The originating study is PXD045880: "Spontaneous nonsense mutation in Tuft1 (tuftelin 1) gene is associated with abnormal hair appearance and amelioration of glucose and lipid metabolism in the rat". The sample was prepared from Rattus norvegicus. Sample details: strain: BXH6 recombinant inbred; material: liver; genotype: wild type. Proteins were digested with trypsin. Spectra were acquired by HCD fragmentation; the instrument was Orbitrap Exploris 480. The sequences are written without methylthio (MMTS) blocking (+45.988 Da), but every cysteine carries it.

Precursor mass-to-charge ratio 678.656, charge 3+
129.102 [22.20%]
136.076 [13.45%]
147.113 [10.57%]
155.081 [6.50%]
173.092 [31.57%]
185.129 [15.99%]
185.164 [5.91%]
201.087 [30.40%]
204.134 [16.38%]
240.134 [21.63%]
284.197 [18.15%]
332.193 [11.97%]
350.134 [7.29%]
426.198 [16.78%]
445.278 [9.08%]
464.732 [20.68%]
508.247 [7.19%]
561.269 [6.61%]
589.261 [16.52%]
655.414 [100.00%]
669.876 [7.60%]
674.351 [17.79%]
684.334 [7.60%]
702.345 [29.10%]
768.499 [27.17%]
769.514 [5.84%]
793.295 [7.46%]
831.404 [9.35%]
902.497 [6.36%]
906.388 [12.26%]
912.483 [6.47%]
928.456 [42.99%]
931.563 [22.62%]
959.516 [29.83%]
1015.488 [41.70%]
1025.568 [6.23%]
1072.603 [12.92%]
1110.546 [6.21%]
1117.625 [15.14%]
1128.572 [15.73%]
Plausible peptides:
  AEEGYENLLSPSDMTHIK [90%]
Modified residues: none | Formula: C87H136N22O32S | Cleavages seen: 7 of 17 | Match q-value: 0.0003 | Stretches of unproven order: A1-E2, E3-N7, S12-I17
Ions assigned:
129.102 y1-H2O
136.076 immonium Y
147.113 y1
173.092 a2
201.087 b2
350.134 int. EGY
464.732 y8^2
508.247 y9^2
793.295 b7
831.404 y7
906.388 b8
928.456 y8
1015.488 y9
1128.572 y10